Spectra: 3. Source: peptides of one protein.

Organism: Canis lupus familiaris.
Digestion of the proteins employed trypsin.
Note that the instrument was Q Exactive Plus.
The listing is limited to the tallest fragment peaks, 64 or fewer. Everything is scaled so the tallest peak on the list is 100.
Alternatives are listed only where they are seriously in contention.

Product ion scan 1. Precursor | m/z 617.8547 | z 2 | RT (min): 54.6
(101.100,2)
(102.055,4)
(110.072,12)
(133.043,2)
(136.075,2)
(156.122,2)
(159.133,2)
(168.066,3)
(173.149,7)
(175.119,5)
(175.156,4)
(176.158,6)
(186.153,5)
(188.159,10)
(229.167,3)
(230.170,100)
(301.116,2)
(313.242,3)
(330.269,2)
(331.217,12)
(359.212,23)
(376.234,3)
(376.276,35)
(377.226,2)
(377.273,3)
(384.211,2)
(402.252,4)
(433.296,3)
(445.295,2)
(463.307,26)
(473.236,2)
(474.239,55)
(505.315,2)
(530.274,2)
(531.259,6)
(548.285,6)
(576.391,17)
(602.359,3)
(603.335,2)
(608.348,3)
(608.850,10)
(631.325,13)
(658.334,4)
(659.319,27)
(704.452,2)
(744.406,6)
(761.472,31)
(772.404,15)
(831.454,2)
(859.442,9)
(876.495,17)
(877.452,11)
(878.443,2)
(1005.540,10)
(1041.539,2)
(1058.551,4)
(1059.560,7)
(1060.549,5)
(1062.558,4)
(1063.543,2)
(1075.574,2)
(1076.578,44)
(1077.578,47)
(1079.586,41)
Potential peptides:
1. [TMT6plex]-EDGQLSK[TMT6plex], probability 99%
Identified fragments: 230.170 -> intact tag; 474.239 -> b2; 376.276 -> y1; 761.472 -> y5; 659.319 -> b4; 463.307 -> y2; 359.212 -> b1; 876.495 -> y6; 576.391 -> y3; 772.404 -> b5; 631.325 -> a4; 331.217 -> a1; 608.850 -> precursor-H2O(2+); 859.442 -> b6; 531.259 -> b3; 744.406 -> a5; 102.055 -> imm. E; 704.452 -> y4; 301.116 -> int DGQ; 445.295 -> y2-H2O

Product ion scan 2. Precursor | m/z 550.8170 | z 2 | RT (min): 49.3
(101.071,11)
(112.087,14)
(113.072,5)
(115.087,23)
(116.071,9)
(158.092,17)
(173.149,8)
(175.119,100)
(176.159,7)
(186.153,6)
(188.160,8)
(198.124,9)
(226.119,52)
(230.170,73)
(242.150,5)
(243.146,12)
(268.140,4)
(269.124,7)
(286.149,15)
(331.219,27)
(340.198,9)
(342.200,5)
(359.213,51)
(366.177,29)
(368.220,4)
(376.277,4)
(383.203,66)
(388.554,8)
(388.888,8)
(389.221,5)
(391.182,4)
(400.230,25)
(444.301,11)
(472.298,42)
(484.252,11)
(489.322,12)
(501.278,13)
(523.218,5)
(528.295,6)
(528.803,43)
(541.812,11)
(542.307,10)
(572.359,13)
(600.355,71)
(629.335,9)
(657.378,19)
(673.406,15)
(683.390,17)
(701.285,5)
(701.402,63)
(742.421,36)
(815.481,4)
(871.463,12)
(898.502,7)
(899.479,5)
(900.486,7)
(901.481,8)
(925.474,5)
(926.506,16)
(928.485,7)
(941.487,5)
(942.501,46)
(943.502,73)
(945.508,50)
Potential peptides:
1. [TMT6plex]-ELQTPQR, probability 95%
Identified fragments: 175.119 -> y1; 230.170 -> intact tag; 600.355 -> b3; 383.203 -> y3-NH3; 701.402 -> b4; 226.119 -> int PQ; 359.213 -> b1; 472.298 -> b2; 742.421 -> y6; 331.219 -> a1; 400.230 -> y3; 158.092 -> y1-NH3; 683.390 -> b4-H2O; 926.506 -> b6; 673.406 -> a4; 286.149 -> y2-NH3; 112.087 -> imm. R-NH3; 501.278 -> y4; 572.359 -> a3; 541.812 -> precursor-H2O(2+); 484.252 -> y4-NH3; 444.301 -> a2; 101.071 -> imm. Q; 542.307 -> precursor-NH3(2+); 629.335 -> y5; 198.124 -> int PQ-CO; 242.150 -> int LQ

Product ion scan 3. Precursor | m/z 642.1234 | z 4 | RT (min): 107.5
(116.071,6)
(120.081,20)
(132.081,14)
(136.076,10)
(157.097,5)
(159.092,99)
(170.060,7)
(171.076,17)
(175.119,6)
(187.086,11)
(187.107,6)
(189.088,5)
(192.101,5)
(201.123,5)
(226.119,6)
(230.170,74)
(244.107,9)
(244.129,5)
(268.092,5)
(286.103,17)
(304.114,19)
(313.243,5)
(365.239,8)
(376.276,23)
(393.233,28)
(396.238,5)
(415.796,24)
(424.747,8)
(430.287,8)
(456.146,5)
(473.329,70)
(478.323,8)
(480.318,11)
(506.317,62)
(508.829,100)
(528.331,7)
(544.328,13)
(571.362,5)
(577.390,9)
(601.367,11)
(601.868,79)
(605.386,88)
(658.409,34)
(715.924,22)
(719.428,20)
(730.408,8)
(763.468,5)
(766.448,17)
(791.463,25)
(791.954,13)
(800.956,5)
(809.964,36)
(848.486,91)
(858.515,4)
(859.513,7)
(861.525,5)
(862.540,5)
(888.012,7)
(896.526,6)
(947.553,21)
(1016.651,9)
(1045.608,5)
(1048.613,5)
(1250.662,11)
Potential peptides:
1. [TMT6plex]-YLVWGVSTDLWGEK[TMT6plex]PK[TMT6plex], probability 99%
Identified fragments: 508.829 -> y5(2+); 159.092 -> imm. W; 848.486 -> b5; 605.386 -> b3; 601.868 -> y6(2+); 230.170 -> intact tag; 473.329 -> y2; 506.317 -> b2; 809.964 -> y10(2+); 658.409 -> y7(2+); 393.233 -> b1; 791.463 -> b4; 415.796 -> y3(2+); 376.276 -> y1; 715.924 -> y8(2+); 947.553 -> b6; 304.114 -> int STD; 171.076 -> int ST-H2O; 766.448 -> y9(2+); 286.103 -> int STD-H2O; 544.328 -> int GEK[TMT6plex]; 1250.662 -> b9; 480.318 -> y4(2+); 136.076 -> imm. Y; 244.107 -> int WG; 577.390 -> a3; 1016.651 -> y5; 365.239 -> a1; 730.408 -> int WGEK[TMT6plex]; 478.323 -> a2; 888.012 -> y12(2+); 226.119 -> int GVS-H2O; 187.107 -> int VS; 800.956 -> y10-H2O(2+); 189.088 -> int ST; 157.097 -> int GV; 763.468 -> a4; 244.129 -> int GVS

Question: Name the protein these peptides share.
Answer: Complement C3 (C3, A0A8C0NYP3).